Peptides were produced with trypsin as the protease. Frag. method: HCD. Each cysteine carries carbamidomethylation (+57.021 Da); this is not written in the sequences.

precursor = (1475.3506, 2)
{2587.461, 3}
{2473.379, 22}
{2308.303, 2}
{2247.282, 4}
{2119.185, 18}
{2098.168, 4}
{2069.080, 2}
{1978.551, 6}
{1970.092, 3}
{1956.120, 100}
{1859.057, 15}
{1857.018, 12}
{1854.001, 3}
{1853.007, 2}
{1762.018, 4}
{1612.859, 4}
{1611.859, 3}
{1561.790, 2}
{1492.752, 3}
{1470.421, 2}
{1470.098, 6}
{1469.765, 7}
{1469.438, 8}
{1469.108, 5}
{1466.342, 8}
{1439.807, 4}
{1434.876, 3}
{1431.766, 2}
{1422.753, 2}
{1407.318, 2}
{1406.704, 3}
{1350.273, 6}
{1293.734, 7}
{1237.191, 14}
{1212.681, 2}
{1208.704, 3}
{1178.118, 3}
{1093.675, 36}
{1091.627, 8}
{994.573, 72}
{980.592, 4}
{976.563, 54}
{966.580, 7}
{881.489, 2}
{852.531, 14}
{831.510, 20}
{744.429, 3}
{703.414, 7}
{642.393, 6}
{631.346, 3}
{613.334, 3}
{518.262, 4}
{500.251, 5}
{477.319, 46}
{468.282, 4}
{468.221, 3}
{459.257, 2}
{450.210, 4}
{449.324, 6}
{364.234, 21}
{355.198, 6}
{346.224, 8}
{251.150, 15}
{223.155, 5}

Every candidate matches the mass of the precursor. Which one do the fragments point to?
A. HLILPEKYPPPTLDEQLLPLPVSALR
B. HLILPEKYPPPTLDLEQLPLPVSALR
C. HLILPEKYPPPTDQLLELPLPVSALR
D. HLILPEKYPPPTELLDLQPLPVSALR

Candidate D. Matches among the b and y ions: 20 for A, 22 for B, 20 for C and 26 for D.

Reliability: very strong
Peak identities: 223.155 is a2+; 251.150 is b2+; 346.224 is b3-H2O+; 355.198 is int PEK; 364.234 is b3+; 449.324 is a4+; 468.282 is int LPEK; 477.319 is b4+; 518.262 is int PEKY; 642.393 is y6+; 703.414 is b6+; 831.510 is b7+; 852.531 is y8+; 966.580 is a8+; 976.563 is b8-H2O+; 980.592 is y9+; 994.573 is b8+; 1091.627 is b9+; 1093.675 is y10+; 1208.704 is y11+; 1237.191 is y22++; 1293.734 is y23++; 1350.273 is y24++; 1434.876 is y13+; 1466.342 is precursor-H2O++; 1762.018 is y16+; 1857.018 is b16+; 1859.057 is y17+; 1956.120 is y18+; 1970.092 is b17+; 2098.168 is b18+; 2119.185 is y19+; 2247.282 is y20+; 2308.303 is b20+; 2473.379 is y22+